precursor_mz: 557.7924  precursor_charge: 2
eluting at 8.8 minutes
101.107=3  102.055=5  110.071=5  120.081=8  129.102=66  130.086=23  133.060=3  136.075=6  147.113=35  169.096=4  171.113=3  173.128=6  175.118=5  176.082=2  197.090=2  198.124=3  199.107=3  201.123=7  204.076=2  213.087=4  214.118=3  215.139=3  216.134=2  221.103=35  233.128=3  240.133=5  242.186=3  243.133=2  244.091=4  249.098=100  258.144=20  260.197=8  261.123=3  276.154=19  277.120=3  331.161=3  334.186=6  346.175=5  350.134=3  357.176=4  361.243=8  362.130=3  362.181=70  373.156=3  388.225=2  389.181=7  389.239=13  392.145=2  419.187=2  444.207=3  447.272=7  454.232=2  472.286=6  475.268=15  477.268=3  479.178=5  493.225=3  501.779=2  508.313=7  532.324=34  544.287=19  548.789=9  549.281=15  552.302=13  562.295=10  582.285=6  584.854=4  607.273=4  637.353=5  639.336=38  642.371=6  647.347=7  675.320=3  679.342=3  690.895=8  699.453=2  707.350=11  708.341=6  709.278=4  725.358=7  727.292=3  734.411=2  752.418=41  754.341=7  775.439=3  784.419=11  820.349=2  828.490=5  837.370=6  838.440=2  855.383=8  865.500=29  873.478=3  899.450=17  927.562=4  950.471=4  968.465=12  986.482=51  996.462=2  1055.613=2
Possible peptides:
- KSDFEFTLK [confident]
Mods: none
Formula: C52H79N11O16
Precursor error: -0.3 ppm
Share of listed intensity explained: 33%
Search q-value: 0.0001
Neutral mass: 1113.570 Da
Residues the ladder does not order: none
Peak labels:
y1 147.11
y2 260.20
y3 361.24
y4 508.31
y5 637.35
y6 784.42
y7 899.45
y8 986.48
b2 216.13
b3 331.16
b5 607.27
b6 754.34
b7 855.38
b8 968.47
y1-H2O 129.10
y1-NH3 130.09
y2-H2O 242.19
b2-H2O 198.12
b2-NH3 199.11
b7-H2O 837.37
b7-H2O++ 419.19
b8-H2O 950.47
a1 101.11
precursor-H2O++ 548.79
precursor-NH3++ 549.28
internal SDF 350.13
internal DFE 392.15
internal SDFE 479.18
imm. E 102.06
imm. F 120.08

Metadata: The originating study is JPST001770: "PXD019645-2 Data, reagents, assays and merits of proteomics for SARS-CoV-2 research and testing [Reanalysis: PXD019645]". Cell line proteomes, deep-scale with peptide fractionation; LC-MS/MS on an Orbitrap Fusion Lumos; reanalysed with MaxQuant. For digestion, trypsin was used. Recorded on Orbitrap Fusion Lumos.